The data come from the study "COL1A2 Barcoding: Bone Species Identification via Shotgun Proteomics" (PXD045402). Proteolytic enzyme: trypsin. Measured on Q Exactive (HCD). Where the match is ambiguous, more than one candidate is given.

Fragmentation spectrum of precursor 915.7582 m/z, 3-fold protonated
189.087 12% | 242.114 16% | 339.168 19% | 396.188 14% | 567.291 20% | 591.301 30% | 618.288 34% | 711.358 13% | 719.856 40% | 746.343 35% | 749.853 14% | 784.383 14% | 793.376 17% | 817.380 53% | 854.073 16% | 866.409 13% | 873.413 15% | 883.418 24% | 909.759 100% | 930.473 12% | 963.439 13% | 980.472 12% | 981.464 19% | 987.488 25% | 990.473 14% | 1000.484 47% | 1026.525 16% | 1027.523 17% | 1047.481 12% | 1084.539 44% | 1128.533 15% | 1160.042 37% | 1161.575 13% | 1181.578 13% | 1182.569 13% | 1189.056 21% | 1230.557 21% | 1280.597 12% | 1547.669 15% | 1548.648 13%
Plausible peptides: unidentified